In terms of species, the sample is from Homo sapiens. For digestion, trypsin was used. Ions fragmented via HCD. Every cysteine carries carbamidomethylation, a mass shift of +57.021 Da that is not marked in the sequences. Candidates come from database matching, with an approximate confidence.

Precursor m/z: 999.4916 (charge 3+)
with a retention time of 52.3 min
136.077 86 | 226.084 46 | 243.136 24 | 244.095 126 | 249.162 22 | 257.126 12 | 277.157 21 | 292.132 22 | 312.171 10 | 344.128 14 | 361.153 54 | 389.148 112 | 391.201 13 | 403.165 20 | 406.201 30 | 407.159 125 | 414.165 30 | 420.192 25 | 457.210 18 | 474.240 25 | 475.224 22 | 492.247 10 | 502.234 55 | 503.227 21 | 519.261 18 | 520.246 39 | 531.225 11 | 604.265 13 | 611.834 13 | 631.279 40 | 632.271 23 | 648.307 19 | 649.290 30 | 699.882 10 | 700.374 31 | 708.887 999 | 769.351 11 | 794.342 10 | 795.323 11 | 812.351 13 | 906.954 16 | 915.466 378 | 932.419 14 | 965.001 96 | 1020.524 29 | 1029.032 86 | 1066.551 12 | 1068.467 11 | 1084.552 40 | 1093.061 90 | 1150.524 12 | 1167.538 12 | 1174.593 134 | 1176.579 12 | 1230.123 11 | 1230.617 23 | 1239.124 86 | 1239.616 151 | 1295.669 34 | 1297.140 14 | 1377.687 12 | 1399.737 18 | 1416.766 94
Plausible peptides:
1. ENYLEYQQVPNSDPPRYQFLWGPR | 90%
Mods: none
Molecular formula: C138H194N36O40
Share of listed intensity explained: 90%
Source protein: Melanoma-associated antigen B10 (MAGEB10, Q96LZ2)
Location: 255-278
Taxon: Homo sapiens
Order not fixed by the main ion series: E1-N2, P10-D13, Y17-R24
Annotation:
- 708.887: y11²⁺
- 915.466: y15²⁺
- 1239.616: y20²⁺ 13C
- 1174.593: y19²⁺
- 244.095: b2
- 407.159: b3
- 389.148: b3-H2O
- 965.001: y16²⁺
- 1416.766: y11
- 1093.061: y18²⁺
- 1029.032: y17²⁺
- 1239.124: y20²⁺
- 136.077: Y immonium
- 502.234: b4-H2O
- 226.084: b2-H2O
- 1084.552: y18-NH3²⁺
- 631.279: b5-H2O
- 520.246: b4
- 1295.669: y21²⁺
- 700.374: y11-NH3²⁺
- 649.290: b5
- 414.165: int PNSD
- 406.201: int YLE
- 1020.524: y17-NH3²⁺
- 420.192: int YQQ
- 243.136: int LE
- 292.132: int YQ
- 249.162: int YL-CO
- 277.157: int YL
- 1399.737: y11-NH3
- 519.261: int YQQV
- 906.954: y15-NH3²⁺
- 611.834: y9²⁺
- 391.201: int NYL
- 812.351: b6
- 1167.538: b9
- 257.126: int QQ
- 1150.524: b9-NH3
- 1066.551: y8
- 1068.467: b8
- 795.323: b6-NH3
- 312.171: y3-NH3
- 492.247: a4
- 794.342: b6-H2O